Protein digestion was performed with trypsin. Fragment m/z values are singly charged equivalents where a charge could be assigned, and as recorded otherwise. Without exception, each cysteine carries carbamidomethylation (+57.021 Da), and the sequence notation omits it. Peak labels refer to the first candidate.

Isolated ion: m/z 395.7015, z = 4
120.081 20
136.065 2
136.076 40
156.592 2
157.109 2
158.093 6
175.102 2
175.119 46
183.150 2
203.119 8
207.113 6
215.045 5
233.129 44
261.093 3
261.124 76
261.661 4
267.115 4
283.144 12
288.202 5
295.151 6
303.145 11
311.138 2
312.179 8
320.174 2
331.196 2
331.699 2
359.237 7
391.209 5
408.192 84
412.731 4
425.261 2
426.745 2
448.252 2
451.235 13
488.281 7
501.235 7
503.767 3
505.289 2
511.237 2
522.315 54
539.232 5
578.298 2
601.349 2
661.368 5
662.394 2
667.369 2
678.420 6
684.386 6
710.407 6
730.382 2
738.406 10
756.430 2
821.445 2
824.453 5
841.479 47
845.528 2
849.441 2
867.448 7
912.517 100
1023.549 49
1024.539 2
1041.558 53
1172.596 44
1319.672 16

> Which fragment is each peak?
[(175.12, "y1"), (312.18, "y2"), (156.59, "y2++"), (425.26, "y3"), (522.32, "y4"), (261.66, "y4++"), (678.42, "y5"), (841.48, "y6"), (912.52, "y7"), (1041.56, "y8"), (1172.60, "y9"), (1319.67, "y10"), (261.12, "b2"), (408.19, "b3"), (539.23, "b4"), (157.11, "y1-H2O"), (158.09, "y1-NH3"), (295.15, "y2-NH3"), (505.29, "y4-NH3"), (331.20, "y5-NH3++"), (824.45, "y6-NH3"), (412.73, "y6-NH3++"), (448.25, "y7-NH3++"), (1023.55, "y8-H2O"), (1024.54, "y8-NH3"), (233.13, "a2"), (511.24, "a4"), (283.14, "internal-YF-CO"), (311.14, "internal-YF"), (320.17, "internal-YR"), (391.21, "internal-AYR"), (120.08, "imm F"), (136.08, "imm Y")]

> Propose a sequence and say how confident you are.
PYFMEAYRPIHR - 99%

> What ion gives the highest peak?
Ion y7 is the peak at m/z 912.517: the last 7 residues (AYRPIHR), charge 1+.